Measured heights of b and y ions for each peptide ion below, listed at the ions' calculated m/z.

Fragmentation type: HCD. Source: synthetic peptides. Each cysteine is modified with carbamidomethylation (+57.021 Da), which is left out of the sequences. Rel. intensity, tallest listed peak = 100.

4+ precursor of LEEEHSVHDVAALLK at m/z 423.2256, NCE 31
147.113: 100 y1;
187.144: 27 y3++;
243.134: 24 b2;
260.197: 46 y2;
359.493: 10 b9+++;
373.281: 18 y3;
433.758: 12 y8++;
444.318: 28 y4;
515.355: 45 y5;
526.270: 26 y14+++;
526.809: 24 y10++;
538.736: 58 b9++;
588.270: 12 b10++;
595.338: 10 y11++;
614.424: 14 y6;
623.789: 28 b11++;
729.451: 34 y7

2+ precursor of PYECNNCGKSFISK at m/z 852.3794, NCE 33
147.113: 32 y1;
234.145: 35 y2;
261.123: 100 b2;
347.229: 16 y3;
390.166: 69 b3;
494.297: 12 y4;
550.197: 20 b4;
581.329: 21 y5;
664.240: 10 b5;
722.321: 20 y12++;
803.853: 22 y13++;
926.476: 21 y8;
1154.562: 48 y10;
1314.593: 33 y11;
1443.635: 40 y12;
1606.699: 19 y13

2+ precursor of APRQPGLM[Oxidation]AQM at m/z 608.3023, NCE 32
150.058: 18 y1;
278.117: 29 y2;
325.198: 23 b3;
434.229: 100 b8++;
453.257: 40 b4;
469.747: 39 b9++;
533.777: 26 b10++;
720.415: 94 b7;
763.348: 19 y7;
867.451: 56 b8;
938.488: 64 b9

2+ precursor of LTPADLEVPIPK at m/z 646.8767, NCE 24
147.113: 1 y1;
215.139: 6 b2;
244.166: 5 y2;
357.250: 1 y3;
383.229: 1 b4;
454.302: 2 y4;
498.256: 1 b5;
539.811: 100 y10++;
553.371: 1 y5;
590.335: 3 y11++;
611.340: 1 b6;
682.413: 2 y6;
740.383: 1 b7;
795.497: 1 y7;
839.451: 1 b8;
910.524: 3 y8;
936.504: 1 b9;
981.562: 2 y9;
1049.588: 1 b10;
1078.614: 10 y10;
1179.662: 1 y11

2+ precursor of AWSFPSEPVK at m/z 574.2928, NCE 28
147.113: 10 y1;
258.124: 63 b2;
328.684: 9 y6++;
343.234: 17 y3;
345.156: 15 b3;
402.219: 2 y7++;
472.277: 2 y4;
538.774: 3 y9++;
559.309: 3 y5;
656.361: 70 y6;
803.430: 23 y7;
890.462: 100 y8

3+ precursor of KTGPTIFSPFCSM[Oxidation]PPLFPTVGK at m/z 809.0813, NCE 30
147.113: 4 y1;
204.134: 12 y2;
303.203: 5 y3;
404.250: 1 y4;
429.758: 10 y8++;
465.258: 2 b9++;
478.284: 53 y9++;
485.272: 2 b5;
501.303: 33 y5;
551.802: 1 y10++;
598.356: 8 b6;
648.372: 12 y6;
662.324: 2 b12++;
745.424: 9 b7;
761.456: 2 y7;
797.394: 4 y14++;
832.456: 15 b8;
858.508: 24 y8;
955.561: 100 y9;
1076.578: 14 b10;
1102.597: 2 y10;
1189.629: 6 y11;
1236.608: 4 b11;
1323.640: 4 b12;
1470.676: 7 b13

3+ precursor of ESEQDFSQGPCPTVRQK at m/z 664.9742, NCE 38
147.113: 4 y1;
217.082: 12 b2;
275.171: 3 y2;
364.724: 10 y6++;
431.272: 20 y3;
444.740: 5 y7++;
493.266: 12 y8++;
521.777: 26 y9++;
530.341: 10 y4;
585.806: 4 y10++;
589.210: 3 b5;
629.322: 11 y11++;
631.389: 12 y5;
702.856: 6 y12++;
728.441: 100 y6;
760.370: 8 y13++;
824.399: 1 y14++;
888.472: 14 y7;
985.525: 26 y8;
1042.546: 36 y9;
1170.605: 5 y10;
1257.637: 5 y11;
1404.705: 2 y12;
1519.732: 1 y13

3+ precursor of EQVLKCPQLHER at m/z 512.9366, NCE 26
175.119: 5 y1;
221.114: 7 y3++;
258.108: 27 b2;
277.656: 4 y4++;
304.162: 6 y2;
357.177: 7 b3;
390.212: 15 y6++;
428.223: 2 b7++;
441.220: 33 y3;
470.227: 32 y7++;
492.253: 2 b8++;
534.274: 77 y8++;
554.305: 31 y4;
590.816: 89 y9++;
640.351: 100 y10++;
681.845: 2 b11++;
682.363: 6 y5;
704.380: 3 y11++;
758.387: 2 b6;
779.416: 39 y6;
939.447: 21 y7;
1067.542: 3 y8

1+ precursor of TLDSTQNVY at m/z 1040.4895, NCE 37
182.081: 8 y1;
215.139: 100 b2;
281.150: 6 y2;
330.166: 99 b3;
395.193: 12 y3;
417.198: 20 b4;
518.246: 6 b5;
523.251: 3 y4;
646.304: 5 b6;
760.347: 2 b7;
859.416: 1 b8

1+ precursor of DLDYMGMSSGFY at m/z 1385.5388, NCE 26
182.081: 3 y1;
229.118: 5 b2;
329.150: 8 y2;
344.145: 33 b3;
386.171: 4 y3;
473.203: 9 y4;
507.209: 46 b4;
560.235: 18 y5;
638.249: 38 b5;
691.276: 21 y6;
695.271: 99 b6;
748.297: 51 y7;
826.311: 100 b7;
879.338: 41 y8;
913.343: 58 b8;
1000.375: 13 b9;
1042.401: 16 y9;
1057.396: 26 b10;
1157.428: 4 y10;
1204.465: 41 b11

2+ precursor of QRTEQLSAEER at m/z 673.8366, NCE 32
175.119: 60 y1;
285.167: 13 b2;
304.162: 100 y2;
422.220: 2 b7++;
433.204: 4 y3;
504.241: 7 y4;
515.257: 19 b4;
591.273: 30 y5;
609.807: 5 y10++;
643.316: 11 b5;
704.357: 18 y6;
756.400: 12 b6;
832.416: 24 y7;
843.432: 9 b7;
914.469: 16 b8;
961.458: 10 y8;
1043.512: 60 b9;
1062.506: 33 y9;
1172.554: 24 b10

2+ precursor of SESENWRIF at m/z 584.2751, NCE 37
166.086: 9 y1;
217.082: 55 b2;
279.170: 3 y2;
304.114: 7 b3;
435.271: 24 y3;
621.351: 28 y4;
735.394: 51 y5;
864.436: 23 y6;
889.380: 8 b7;
951.468: 100 y7;
1080.511: 1 y8

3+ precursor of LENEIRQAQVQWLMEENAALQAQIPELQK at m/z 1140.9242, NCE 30
147.113: 6 y1;
243.134: 4 b2;
275.171: 7 y2;
388.255: 12 y3;
517.298: 3 y4;
541.783: 4 b9++;
614.351: 100 y5;
655.347: 4 b11++;
727.435: 12 y6;
748.386: 10 b12++;
755.405: 4 b6;
804.928: 5 b13++;
855.493: 5 y7;
883.463: 5 b7;
926.531: 17 y8;
954.500: 7 b8;
1054.589: 8 y9;
1056.543: 8 y18++;
1082.559: 9 b9;
1092.031: 3 b18++;
1167.673: 9 y10;
1181.627: 10 b10;
1238.710: 8 y11;
1309.686: 11 b11;
1423.790: 4 y13;
1495.765: 8 b12;
1608.849: 6 b13

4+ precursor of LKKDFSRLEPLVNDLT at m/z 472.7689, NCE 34
120.066: 68 y1;
233.150: 2 y2;
242.186: 15 b2;
370.281: 2 b3;
373.217: 9 b9+++;
405.568: 21 b10+++;
438.259: 4 b7++;
485.308: 4 b4;
494.801: 3 b8++;
559.322: 48 b9++;
585.330: 2 y10++;
607.848: 55 b10++;
664.390: 100 b11++;
702.380: 22 y12++;
713.924: 35 b12++;
770.946: 7 b13++;
828.459: 9 b14++;
1117.636: 15 b9;
1327.773: 4 b11